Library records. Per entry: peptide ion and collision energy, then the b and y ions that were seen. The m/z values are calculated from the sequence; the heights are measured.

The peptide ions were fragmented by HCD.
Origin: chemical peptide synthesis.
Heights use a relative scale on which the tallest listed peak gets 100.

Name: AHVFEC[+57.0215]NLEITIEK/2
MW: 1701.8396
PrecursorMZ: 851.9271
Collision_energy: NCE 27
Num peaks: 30
147.113 9 y1
209.103 100 b2
276.155 13 y2
308.172 79 b3
389.239 9 y3
455.240 10 b4
486.224 1 b8^2
490.287 22 y4
550.745 4 b9^2
584.283 13 b5
603.371 12 y5
607.287 2 b10^2
657.811 4 b11^2
732.414 9 y6
744.313 4 b6
747.879 2 y12^2
816.409 20 y13^2
845.498 2 y7
858.356 4 b7
959.541 6 y8
971.440 11 b8
1100.483 20 b9
1119.571 18 y9
1213.567 14 b10
1248.614 23 y10
1314.615 6 b11
1395.682 67 y11
1427.699 2 b12
1494.751 46 y12
1556.741 2 b13

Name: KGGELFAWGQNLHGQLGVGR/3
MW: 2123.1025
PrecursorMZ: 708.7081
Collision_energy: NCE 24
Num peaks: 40
175.119 6 y1
186.124 2 b2
232.140 3 y2
372.188 5 b4
388.230 6 y4
412.230 17 y8^2
445.232 1 b8^2
468.772 5 y9^2
485.272 7 b5
501.314 5 y5
525.794 4 y10^2
537.772 2 b10^2
589.823 2 y11^2
594.793 6 b11^2
618.334 15 y12^2
629.373 4 y6
632.340 8 b6
651.336 7 b12^2
686.394 42 y7
703.377 100 b7
711.373 17 y13^2
719.865 16 b13^2
746.892 14 y14^2
748.376 5 b14^2
812.405 5 b15^2
820.426 15 y15^2
823.453 19 y8
876.968 9 y16^2
889.457 7 b8
897.458 3 b17^2
936.537 2 y9
941.490 2 y17^2
946.478 2 b9
946.992 4 b18^2
998.511 23 y19^2
1050.580 2 y10
1074.537 4 b10
1188.580 4 b11
1235.660 3 y12
1301.664 5 b12

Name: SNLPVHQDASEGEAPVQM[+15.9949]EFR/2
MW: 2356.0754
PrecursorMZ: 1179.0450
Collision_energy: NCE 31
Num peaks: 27
175.119 12 y1
202.082 34 b2
315.166 21 b3
322.187 22 y2
412.219 8 b4
451.230 6 y3
511.287 5 b5
598.265 6 y4
648.346 39 b6
776.405 26 b7
891.432 22 b8
922.445 41 y7
923.905 84 y16^2
962.469 17 b9
993.482 22 y8
1021.965 100 y18^2
1049.501 7 b10
1078.507 24 y19^2
1179.546 99 y10
1308.589 6 y11
1364.608 23 b13
1395.621 18 y12
1435.645 24 b14
1466.658 23 y13
1581.685 30 y14
1709.744 27 y15
1846.802 7 y16

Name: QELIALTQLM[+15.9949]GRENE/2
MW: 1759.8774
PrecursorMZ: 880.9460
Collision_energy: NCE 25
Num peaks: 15
148.060 34 y1
258.108 40 b2
371.193 69 b3
484.277 29 b4
555.314 27 b5
604.269 47 y5
750.398 20 b13^2
751.304 32 y6
807.419 54 b14^2
864.388 31 y7
992.447 32 y8
1093.494 100 y9
1206.578 52 y10
1277.615 75 y11
1390.699 27 y12